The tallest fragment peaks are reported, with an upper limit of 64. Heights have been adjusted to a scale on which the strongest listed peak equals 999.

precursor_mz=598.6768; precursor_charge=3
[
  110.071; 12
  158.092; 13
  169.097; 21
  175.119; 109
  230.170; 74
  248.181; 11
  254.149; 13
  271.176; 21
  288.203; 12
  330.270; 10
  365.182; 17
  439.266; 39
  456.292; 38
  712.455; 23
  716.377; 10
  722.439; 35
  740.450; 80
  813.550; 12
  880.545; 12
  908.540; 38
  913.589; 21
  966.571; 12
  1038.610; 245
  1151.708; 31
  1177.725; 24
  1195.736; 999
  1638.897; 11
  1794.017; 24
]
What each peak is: y(1)-NH3 = 158.09; y(1) = 175.12; tag ion = 230.17; y(2)-NH3 = 271.18; y(2) = 288.20; parent = 1794.02
Candidates, best first:
1) (tmt)-LK(tmt)GEAEYQEIR, low
Measured neutral mass: 1793.009 Da

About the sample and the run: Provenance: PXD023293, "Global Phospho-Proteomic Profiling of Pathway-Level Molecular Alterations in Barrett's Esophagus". The sample was taken from Homo sapiens. The sample: material: esophageal biopsy; multiplexed: Barrett's esophagus, paired adjacent normal and non-Barrett's control biopsies. The digesting enzyme was trypsin. Data acquired on Q Exactive HF-X. Where isotope peaks gave a fragment's charge, it was converted to its singly charged m/z.